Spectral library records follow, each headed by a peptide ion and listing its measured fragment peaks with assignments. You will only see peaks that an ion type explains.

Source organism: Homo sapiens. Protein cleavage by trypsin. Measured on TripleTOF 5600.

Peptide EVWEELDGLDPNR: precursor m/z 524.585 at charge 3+
175.119 174 y1
201.122 320 a2
229.121 241 b2
272.135 202 y2-NH3
386.215 999 y3
397.192 152 b3-H2O
501.242 407 y4
526.231 232 b4-H2O
544.240 123 b4
655.268 144 b5-H2O
768.351 145 b6-H2O
786.366 477 b6
How sure: 99%

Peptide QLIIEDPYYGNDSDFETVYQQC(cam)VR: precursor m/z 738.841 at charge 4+
120.083 206 immonium F
136.078 686 immonium Y
175.116 141 y1
201.125 179 internal TV
242.154 127 b2
338.210 154 b3-NH3
355.231 193 b3
434.213 180 y3
451.301 182 b4-NH3
562.275 352 y4
690.341 310 y5
694.381 495 b6-H2O
712.392 366 b6
809.432 205 b7
853.407 999 y6
952.463 287 y7
972.519 224 b8
1053.532 362 y8
1182.566 141 y9
How sure: 99%